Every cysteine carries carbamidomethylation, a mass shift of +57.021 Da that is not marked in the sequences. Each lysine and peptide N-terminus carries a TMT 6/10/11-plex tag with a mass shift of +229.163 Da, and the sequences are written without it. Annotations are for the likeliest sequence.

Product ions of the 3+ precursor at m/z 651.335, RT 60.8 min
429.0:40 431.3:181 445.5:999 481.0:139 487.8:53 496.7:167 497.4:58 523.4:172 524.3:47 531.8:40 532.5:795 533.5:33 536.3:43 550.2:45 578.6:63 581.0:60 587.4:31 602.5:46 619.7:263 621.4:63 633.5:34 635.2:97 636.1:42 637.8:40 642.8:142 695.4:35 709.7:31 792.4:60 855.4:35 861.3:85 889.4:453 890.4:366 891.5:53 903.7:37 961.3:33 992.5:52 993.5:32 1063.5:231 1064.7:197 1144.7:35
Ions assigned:
y7+: 695.4
y8+: 792.4
y9++: 445.5
y10++: 481.0
b8+: 861.3
b8++: 431.3
b9+: 992.5
b9++: 496.7
b10+: 1063.5
b9-H2O++: 487.8
b10-H2O++: 523.4
b10++ or b4+: 532.5
y9+ or b18++: 889.4
b9+ M+1: 993.5
b10+ M+1: 1064.7
Putative peptide: TSGGSGQGMAPPPSAPAPR [90%]
Formula: C79[13C]4H135N24[15N]O27S | Calculated mass: 1950.9784 Da | Bonds covered: 5 of 18 | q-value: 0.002 | From protein: Kinesin motor domain-containing protein (PAPYR_3106, A0ABQ8UPU2) | Residues: 131-149 | Precursor neutral mass: 1950.983 Da

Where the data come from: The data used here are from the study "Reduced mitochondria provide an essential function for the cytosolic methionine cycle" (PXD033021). Organism(s): Paratrimastix pyriformis. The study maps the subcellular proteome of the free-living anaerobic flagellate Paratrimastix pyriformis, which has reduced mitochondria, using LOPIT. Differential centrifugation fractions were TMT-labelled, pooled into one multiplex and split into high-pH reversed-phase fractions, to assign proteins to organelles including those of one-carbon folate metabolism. Digestion: trypsin. Instrument: Orbitrap Fusion; fragmentation: CID. Low-resolution MS/MS; allow 0.5 m/z on fragment masses.